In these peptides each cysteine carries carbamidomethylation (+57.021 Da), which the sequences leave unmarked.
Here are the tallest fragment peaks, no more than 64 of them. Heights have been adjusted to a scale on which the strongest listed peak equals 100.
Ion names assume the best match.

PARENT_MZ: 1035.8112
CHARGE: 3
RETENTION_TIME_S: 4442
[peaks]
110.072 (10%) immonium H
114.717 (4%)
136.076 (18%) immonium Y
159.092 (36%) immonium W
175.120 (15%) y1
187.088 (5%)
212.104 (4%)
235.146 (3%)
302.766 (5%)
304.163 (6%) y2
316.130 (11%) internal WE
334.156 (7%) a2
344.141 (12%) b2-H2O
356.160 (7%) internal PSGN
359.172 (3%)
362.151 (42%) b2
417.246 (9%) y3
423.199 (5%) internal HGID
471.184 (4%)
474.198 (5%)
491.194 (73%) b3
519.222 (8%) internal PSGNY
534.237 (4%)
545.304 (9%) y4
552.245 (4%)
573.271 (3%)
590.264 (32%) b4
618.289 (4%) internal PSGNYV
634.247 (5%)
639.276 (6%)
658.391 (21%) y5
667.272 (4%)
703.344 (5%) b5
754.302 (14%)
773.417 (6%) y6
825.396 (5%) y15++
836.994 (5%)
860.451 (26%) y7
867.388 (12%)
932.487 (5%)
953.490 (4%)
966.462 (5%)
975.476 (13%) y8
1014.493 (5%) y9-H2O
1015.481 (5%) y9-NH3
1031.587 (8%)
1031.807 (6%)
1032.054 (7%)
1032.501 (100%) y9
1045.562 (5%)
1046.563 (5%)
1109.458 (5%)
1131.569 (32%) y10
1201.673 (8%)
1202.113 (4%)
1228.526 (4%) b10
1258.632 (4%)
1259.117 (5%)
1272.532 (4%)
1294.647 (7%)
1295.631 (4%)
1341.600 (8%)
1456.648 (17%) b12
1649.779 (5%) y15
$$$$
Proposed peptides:
  [+27.9949]-FWEVISDEHGIDPSGNYVGDSDLQLER (prob. 0.85)
  none of these (prob. 0.15)
PTMs: formylation on the N-terminus | Formula: C136H197N35O49 | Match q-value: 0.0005 | Residues the ladder does not order: F1-W2, S6-G10, I11-D12, P13-Y17

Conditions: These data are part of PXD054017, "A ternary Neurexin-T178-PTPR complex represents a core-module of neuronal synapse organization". Species in the dataset: Mus musculus and Rattus norvegicus. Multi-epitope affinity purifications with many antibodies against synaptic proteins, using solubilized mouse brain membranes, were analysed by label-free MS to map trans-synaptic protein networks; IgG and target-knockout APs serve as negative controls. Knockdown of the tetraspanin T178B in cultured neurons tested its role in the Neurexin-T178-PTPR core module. Digest: trypsin. Fragmentation technique: HCD.